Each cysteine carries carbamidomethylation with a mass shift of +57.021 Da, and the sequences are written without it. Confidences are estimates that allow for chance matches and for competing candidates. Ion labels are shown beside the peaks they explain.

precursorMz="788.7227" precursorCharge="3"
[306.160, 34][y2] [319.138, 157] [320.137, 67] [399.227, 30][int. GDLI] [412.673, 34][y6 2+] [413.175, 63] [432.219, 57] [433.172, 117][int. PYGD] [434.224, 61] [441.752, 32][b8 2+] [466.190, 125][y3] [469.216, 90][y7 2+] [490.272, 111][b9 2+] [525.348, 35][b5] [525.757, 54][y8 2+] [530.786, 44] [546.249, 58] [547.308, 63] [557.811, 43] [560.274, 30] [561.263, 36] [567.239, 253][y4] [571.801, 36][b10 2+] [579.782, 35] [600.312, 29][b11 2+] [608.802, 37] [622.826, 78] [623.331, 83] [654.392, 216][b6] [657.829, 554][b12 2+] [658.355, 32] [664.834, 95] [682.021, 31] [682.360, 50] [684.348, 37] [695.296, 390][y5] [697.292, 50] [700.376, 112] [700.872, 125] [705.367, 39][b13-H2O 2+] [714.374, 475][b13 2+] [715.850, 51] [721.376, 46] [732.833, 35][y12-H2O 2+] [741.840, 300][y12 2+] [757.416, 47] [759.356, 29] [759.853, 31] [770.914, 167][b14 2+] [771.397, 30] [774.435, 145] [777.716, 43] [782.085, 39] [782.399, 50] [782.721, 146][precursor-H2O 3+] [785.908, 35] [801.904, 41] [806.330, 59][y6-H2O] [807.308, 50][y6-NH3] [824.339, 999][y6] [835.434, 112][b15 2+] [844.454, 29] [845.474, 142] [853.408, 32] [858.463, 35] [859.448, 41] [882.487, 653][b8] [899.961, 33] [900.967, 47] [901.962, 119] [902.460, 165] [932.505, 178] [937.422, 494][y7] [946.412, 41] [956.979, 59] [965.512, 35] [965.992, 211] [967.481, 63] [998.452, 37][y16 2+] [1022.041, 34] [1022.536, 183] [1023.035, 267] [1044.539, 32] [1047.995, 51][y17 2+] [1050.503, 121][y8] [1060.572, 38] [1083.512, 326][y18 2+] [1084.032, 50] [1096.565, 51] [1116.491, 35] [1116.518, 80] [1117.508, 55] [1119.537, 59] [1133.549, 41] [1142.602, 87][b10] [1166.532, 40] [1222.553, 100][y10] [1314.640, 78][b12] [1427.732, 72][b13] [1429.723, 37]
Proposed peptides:
- VVAVREPMPYGDLIEQTCMR - very high
Monoisotopic mass: 2363.1436 Da; Precursor mass error: +1.1 ppm; Explained intensity: 61%; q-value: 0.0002; Protein match: GTPase (NEF87_004676, A0ABY6I0P9); Stretches of unproven order: P7-M8, M19-R20

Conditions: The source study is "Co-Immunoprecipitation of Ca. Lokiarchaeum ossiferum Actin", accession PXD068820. Organism(s): Candidatus Lokiarchaeum ossiferum. Digestion of the proteins employed trypsin. Tandem mass spectra were obtained on timsTOF HT.